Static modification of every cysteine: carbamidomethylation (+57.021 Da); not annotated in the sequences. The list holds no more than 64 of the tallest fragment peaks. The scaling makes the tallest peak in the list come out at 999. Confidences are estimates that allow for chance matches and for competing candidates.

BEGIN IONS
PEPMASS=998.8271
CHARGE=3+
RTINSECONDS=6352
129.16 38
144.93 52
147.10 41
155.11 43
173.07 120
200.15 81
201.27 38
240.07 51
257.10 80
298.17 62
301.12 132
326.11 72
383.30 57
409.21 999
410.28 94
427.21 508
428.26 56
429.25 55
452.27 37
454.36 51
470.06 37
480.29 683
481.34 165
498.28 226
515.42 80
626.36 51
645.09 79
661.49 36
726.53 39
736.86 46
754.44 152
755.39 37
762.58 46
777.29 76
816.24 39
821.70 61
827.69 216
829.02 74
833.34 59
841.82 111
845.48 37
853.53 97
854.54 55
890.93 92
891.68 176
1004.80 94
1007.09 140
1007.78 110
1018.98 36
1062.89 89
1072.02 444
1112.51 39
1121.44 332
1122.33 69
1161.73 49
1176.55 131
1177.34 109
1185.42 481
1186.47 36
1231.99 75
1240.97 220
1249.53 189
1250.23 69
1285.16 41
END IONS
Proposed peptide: [Gln->pyro-Glu]-QDVTAQQVETMVETYKGVIETGGGTIEK
Estimated confidence: secure, 99%
Close rivals: none in contention
Modifications: cyclisation to pyroglutamate on the N-terminus
Chemical formula: C128H208N32O48S
Precursor mass error: +1.8 ppm
Share of listed intensity explained: 70%
Bonds covered: 15 of 27
Organism: Methylorubrum extorquens
Precursor neutral mass: 2993.459 Da
Stretches of unproven order: Q1-V3, T10-V12, T14-Y15, K16-V18, G22-E27
Peaks accounted for: 129.16: y1-H2O, 147.10: y1, 298.17: a3, 326.11: b3, 409.21: b4-H2O, 427.21: b4, 428.26: b4 M+1, 480.29: b5-H2O, 481.34: b5-H2O M+1, 498.28: b5, 626.36: b6, 645.09: y13++, 661.49: y7, 754.44: b7, 755.39: b7 M+1, 762.58: y8, 777.29: y15++, 841.82: y16++, 853.53: b8, 854.54: b8 M+1, 890.93: y17++ or y25+++, 891.68: y9, 1004.80: y10, 1007.09: y19++, 1062.89: y20-H2O++, 1072.02: y20++, 1121.44: y21++, 1176.55: y22-H2O++ or y22-NH3++, 1185.42: y22++, 1249.53: y23++

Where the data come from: Sample from Methylorubrum extorquens PA1. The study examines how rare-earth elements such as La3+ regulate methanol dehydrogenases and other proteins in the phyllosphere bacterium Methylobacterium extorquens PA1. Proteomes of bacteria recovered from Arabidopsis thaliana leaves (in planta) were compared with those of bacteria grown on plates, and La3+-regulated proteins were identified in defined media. Conditions of this sample: strain: PA1; material: bacterial cells. Peptides were generated by digestion with trypsin. Spectra from Orbitrap Fusion, fragmentation method HCD. Fragment m/z values are accurate only to about 0.5.